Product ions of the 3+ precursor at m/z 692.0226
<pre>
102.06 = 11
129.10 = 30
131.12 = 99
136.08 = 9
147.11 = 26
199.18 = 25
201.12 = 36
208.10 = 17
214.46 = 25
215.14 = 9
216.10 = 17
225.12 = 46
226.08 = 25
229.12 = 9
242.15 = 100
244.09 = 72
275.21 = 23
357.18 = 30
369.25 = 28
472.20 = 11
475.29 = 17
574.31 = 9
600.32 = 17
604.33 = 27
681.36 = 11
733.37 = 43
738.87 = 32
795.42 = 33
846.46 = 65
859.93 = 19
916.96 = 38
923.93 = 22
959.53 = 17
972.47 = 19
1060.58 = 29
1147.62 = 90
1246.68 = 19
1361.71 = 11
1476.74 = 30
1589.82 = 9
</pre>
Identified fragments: y1 +K 147.11; y2 +K 275.21; y4 +AE 475.29; y5 +E 604.33; y6 +E 733.37; y7 +L 846.46; y8 +L 959.53; y9 +T 1060.58; y10 +S 1147.62; y10++ 574.31; y11 +V 1246.68; y12 +N[Deamidated] 1361.71; y12++ 681.36; y13 +D 1476.74; y13++ 738.87; y14 +L 1589.82; y14++ 795.42; y15++ +E 859.93; y16++ +N 916.96; b2 +LQ 242.15; y1-H2O 129.10; y17-NH3++ 972.47; b2-NH3 225.12; int LD-CO 201.12; int TL 215.14; int NE-CO 216.10; int NE-H2O 226.08; int LD 229.12; int NE 244.09; int NEL 357.18; int NELD 472.20; immonium E 102.06
Best hit: LQNELDN[Deamidated]VSTLLEEAEKK [firm]
Modified residues: deamidation on N7
Monoisotopic mass: 2073.0477 Da
Precursor error: -0.9 ppm
Matched intensity: 80%
Cleavages seen: 15 of 17
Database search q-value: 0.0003
Neutral mass: 2073.046 Da
Residues whose order the peaks leave open: L1-Q2, A15-E16

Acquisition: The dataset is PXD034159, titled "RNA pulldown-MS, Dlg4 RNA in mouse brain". Sample source (organism): Mus musculus. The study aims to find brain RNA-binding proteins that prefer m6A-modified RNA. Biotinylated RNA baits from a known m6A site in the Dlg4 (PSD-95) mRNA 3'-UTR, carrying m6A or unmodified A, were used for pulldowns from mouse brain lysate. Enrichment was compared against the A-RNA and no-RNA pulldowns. Conditions of this sample: material: brain lysate; extract: RNA pulldown eluate (biotin elution). The proteins had been digested by trypsin. These spectra were measured on Q Exactive HF.